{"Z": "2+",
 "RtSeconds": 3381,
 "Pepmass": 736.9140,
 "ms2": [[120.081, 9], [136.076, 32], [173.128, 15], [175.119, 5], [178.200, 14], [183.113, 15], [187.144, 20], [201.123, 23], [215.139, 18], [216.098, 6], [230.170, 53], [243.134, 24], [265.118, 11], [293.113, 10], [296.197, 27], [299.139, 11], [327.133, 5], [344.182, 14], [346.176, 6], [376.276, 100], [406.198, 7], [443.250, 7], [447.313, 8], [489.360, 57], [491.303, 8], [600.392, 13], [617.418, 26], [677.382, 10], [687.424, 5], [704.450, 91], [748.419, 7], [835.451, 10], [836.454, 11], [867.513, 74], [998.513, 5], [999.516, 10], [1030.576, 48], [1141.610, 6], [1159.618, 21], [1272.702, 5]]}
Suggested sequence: VTIEYYSQLK[TMT6plex]
Chance of being right: 99%
Monoisotopic mass: 1471.8125 Da | Cleavages seen: 8 of 9 | Protein: 4-trimethylaminobutyraldehyde dehydrogenase (Aldh9a1, Q9JLJ2) | Residues: 472-481 | Protein's organism: Mus musculus | Observed mass: 1471.813 Da
Fragment ions: 136.076 Imm-Y, 173.128 a2, 183.113 b2-H2O, 187.144 int TI-CO, 201.123 b2, 215.139 int TI, 216.098 int SQ, 230.170 cleaved tag, 243.134 int IE, 265.118 int EY-CO, 293.113 int EY, 296.197 b3-H2O, 299.139 int YY-CO, 327.133 int YY, 344.182 int TIE, 376.276 y1, 406.198 int IEY, 443.250 b4, 489.360 y2, 600.392 y3-NH3, 617.418 y3, 687.424 y4-NH3, 704.450 y4, 867.513 y5, 1030.576 y6, 1141.610 y7-H2O, 1159.618 y7, 1272.702 y8

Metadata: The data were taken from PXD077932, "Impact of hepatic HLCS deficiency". The sample was taken from Mus musculus. Recorded for this sample: run type: fraction series; material: liver; genotype: Hlcs floxed; time: 24 h fasted; tmt mix: eGFP-injected control and iCre-injected Hlcs liver knockout; fraction: 13. Digestion enzyme: trypsin. Mass spectrometer: Orbitrap Fusion Lumos. Fragmentation method: HCD.